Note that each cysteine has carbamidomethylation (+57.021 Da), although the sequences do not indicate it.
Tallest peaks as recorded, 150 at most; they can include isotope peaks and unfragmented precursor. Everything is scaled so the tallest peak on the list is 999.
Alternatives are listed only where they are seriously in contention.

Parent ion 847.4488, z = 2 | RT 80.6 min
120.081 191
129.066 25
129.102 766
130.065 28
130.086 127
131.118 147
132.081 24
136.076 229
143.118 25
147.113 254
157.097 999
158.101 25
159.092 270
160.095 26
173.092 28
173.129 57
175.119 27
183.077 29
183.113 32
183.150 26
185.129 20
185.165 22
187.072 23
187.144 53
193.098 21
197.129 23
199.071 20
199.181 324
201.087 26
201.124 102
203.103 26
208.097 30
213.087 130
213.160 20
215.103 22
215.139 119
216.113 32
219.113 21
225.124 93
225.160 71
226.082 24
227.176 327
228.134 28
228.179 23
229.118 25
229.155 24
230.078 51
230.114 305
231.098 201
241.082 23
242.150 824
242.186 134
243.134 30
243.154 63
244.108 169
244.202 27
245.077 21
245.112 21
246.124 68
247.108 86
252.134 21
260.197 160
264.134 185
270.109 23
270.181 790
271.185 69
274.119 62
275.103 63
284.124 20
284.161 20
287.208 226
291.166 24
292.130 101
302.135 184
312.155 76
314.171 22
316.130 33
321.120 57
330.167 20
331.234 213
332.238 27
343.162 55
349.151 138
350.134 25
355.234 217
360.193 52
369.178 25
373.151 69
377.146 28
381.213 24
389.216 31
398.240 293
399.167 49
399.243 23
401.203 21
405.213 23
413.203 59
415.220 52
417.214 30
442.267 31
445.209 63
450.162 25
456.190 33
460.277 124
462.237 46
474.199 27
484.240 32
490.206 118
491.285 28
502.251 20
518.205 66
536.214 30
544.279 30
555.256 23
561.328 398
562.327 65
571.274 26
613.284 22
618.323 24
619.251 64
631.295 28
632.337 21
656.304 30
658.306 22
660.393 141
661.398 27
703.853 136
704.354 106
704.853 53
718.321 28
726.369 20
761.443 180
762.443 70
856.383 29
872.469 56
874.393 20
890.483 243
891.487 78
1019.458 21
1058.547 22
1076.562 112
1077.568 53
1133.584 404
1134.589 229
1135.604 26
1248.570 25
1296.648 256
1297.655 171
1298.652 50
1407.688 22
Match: (+43.01)-LLQYGWETVTEALK (fairly high, 90%)
Mods: carbamylation on the N-terminus
Chemical formula: C78H120N18O24
Mass error: +6.3 ppm
Backbone bonds with an ion: 12 of 13
From protein: Ketol-acid reductoisomerase (NADP(+)) (ilvC, A0ABR9Z3U1)
Precursor neutral mass: 1692.883 Da
Assignments: 129.102 a(1) | 130.086 y(1)-NH3 | 136.076 imm(Y) | 147.113 y(1) | 157.097 b(1) | 158.101 b(1) isotope | 159.092 imm(W) | 160.095 imm(W) isotope | 173.092 internal EA-CO | 173.129 internal TV-CO | 183.077 internal EA-H2O | 183.113 internal TV-H2O | 185.129 internal AL | 201.087 internal EA | 201.124 internal TV | 203.103 internal ET-CO | 213.087 internal ET-H2O | 216.113 internal GW-CO | 231.098 internal ET | 242.150 internal LQ | 242.186 a(2) | 243.154 internal LQ isotope | 244.108 internal GW | 245.112 internal GW isotope | 260.197 y(2) | 264.134 internal QY-CO | 270.181 b(2) | 271.185 b(2) isotope | 284.124 internal TEA-H2O | 292.130 internal QY | 302.135 internal TEA | 312.155 internal ETV-H2O | 314.171 internal EAL | 316.130 internal WE | 330.167 internal ETV | 331.234 y(3) | 332.238 y(3) isotope | 349.151 internal QYG | 373.151 internal GWE | 381.213 b(3)-NH3 | 398.240 b(3) | 399.243 b(3) isotope | 401.203 internal VTEA | 405.213 internal LQY | 415.220 internal TEAL | 442.267 y(4)-H2O | 460.277 y(4) | 462.237 internal LQYG | 474.199 internal GWET | 536.214 internal YGWE | 544.279 b(4)-NH3 | 561.328 y(5) | 562.327 y(5) isotope | 618.323 b(5) | 660.393 y(6) | 661.398 y(6) isotope | 703.853 y(12)-H2O++ | 704.354 y(12)-H2O++ isotope | 704.853 y(12)-H2O++ 2nd isotope | 761.443 y(7) | 762.443 y(7) isotope | 872.469 y(8)-H2O | 890.483 y(8) | 891.487 y(8) isotope | 1058.547 y(9)-H2O | 1076.562 y(9) | 1077.568 y(9) isotope | 1296.648 y(11) | 1297.655 y(11) isotope | 1298.652 y(11) 2nd isotope | 1407.688 y(12)-NH3

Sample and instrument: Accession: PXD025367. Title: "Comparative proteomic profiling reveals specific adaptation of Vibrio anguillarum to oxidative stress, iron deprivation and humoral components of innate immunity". The sample comes from Vibrio anguillarum. Digested with trypsin. Run on Q Exactive, fragmented with HCD.